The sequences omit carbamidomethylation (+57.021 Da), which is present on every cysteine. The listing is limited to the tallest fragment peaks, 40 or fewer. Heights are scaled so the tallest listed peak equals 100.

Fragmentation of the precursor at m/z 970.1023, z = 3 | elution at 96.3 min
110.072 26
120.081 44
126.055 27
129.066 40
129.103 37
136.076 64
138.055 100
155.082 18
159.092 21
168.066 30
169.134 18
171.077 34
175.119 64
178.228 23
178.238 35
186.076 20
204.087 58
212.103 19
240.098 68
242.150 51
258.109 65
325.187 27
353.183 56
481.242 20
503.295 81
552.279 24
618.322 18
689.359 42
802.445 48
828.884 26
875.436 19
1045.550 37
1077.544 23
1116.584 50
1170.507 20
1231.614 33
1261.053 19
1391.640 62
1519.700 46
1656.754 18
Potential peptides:
  EQLQAAYEDGFHQCDAGWLADQTVR 99%
Modified residues: only the fixed ones | Monoisotopic mass: 2907.2882 Da | Precursor mass error: -1.1 ppm | Share of listed intensity explained: 67% | Bond coverage: 12 of 24 | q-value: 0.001 | Protein: Aggrecan core protein (ACAN, P16112) | Protein positions: 186-210 | Neutral mass: 2907.285 Da | Peptide ends: one end was not made by the enzyme | Order not fixed by the main ion series: E1-Q2, L3-F11, G17-W18, Q22-V24
Fragment matches: 175.119 = y1 +R, 503.295 = y4 +QTV, 618.322 = y5 +D, 689.359 = y6 +A, 802.445 = y7 +L, 1045.550 = y9 +GW, 1116.584 = y10 +A, 1231.614 = y11 +D, 1391.640 = y12 +C, 1519.700 = y13 +Q, 1656.754 = y14 +H, 828.884 = y14(2+), 258.109 = b2 +EQ, 1261.053 = y22-17(2+), 240.098 = b2-18, 353.183 = b3-18, 481.242 = b4-18, 552.279 = b5-18, 129.066 = internal AG, 242.150 = internal QL, 110.072 = imm. H, 120.081 = imm. F, 136.076 = imm. Y, 159.092 = imm. W

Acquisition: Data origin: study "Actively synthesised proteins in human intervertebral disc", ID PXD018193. The sample comes from Homo sapiens. Conditions of this sample: material: nucleus pulposus; treatment: ex vivo explant culture with heavy arginine and lysine in hypoxia (1% oxygen); time: 7 days; medium: arginine- and lysine-free alpha-MEM with 10% dialysed FBS, Arg6 and Lys4. The sample was digested using trypsin. Measured on Orbitrap Fusion Lumos (HCD).